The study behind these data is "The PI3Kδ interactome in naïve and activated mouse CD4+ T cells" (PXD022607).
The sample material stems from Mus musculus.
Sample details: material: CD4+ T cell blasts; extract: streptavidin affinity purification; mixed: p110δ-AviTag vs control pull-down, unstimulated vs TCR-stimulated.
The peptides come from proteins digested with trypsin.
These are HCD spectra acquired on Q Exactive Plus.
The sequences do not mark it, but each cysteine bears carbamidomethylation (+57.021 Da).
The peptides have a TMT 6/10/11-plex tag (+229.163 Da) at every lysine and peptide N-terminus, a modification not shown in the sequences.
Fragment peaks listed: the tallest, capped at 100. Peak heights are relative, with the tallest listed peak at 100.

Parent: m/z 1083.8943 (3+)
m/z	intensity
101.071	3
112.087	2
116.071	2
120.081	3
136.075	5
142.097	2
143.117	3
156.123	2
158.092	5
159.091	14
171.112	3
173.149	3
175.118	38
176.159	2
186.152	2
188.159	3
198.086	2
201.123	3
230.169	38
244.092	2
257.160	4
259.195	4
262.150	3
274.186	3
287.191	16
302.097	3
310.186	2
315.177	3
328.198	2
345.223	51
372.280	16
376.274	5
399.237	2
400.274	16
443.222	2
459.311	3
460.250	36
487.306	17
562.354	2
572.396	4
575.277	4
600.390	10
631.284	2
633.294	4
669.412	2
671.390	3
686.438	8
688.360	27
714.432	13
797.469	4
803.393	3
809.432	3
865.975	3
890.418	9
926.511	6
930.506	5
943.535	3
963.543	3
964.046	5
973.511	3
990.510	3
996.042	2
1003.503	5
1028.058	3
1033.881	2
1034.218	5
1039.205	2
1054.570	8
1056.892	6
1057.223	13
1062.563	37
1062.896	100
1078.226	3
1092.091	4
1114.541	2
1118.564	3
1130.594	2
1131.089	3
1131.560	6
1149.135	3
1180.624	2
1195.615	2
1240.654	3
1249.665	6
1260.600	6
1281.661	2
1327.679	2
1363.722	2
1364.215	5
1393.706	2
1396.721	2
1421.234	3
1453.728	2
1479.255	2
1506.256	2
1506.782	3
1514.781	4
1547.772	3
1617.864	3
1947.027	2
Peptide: GISLNM[Oxidation]EQWSQLKEQISDIDDAVR (99%)
Modified residues: oxidation on M6 | Monoisotopic mass: 3248.6753 Da | Precursor mass error: -4.4 ppm | Bond coverage: 21 of 23 | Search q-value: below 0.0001 | Protein: Activated RNA polymerase II transcriptional coactivator p15 (Sub1, P11031) | Residues: 102-125 | Species: Mus musculus | Measured neutral mass: 3248.661 Da | Residues the ladder does not order: M6-E7, S10-Q11
Matched peaks: 101.071 (imm Q), 112.087 (imm R-NH3), 143.117 (internal AV-CO), 158.092 (y1-NH3), 159.091 (imm W), 171.112 (internal AV), 175.118 (y1), 201.123 (internal IS), 230.169 (intact tag), 257.160 (y2-NH3), 259.195 (a1), 274.186 (y2), 287.191 (b1), 302.097 (internal DDA), 328.198 (y3-NH3), 345.223 (y3), 372.280 (a2), 400.274 (b2), 443.222 (y4-NH3), 459.311 (a3), 460.250 (y4), 487.306 (b3), 572.396 (a4), 575.277 (y5), 600.390 (b4), 686.438 (a5), 688.360 (y6), 714.432 (b5), 797.469 (b6-CH4SO), 803.393 (y7), 809.432 (y12++), 865.975 (y13++), 890.418 (y8), 926.511 (b7-CH4SO), 973.511 (y15++), 990.510 (b7), 1003.503 (y9), 1054.570 (b8-CH4SO), 1062.563 (p-CH4SO+++), 1062.896 (p-CH4SO+++ isotope), 1078.226 (p-NH3+++), 1114.541 (y10-NH3), 1118.564 (b8), 1130.594 (y17++), 1131.089 (y17++ isotope), 1131.560 (y10), 1180.624 (b16++), 1240.654 (b9-CH4SO), 1260.600 (y11), 1281.661 (b18++), 1327.679 (b10-CH4SO), 1617.864 (y12)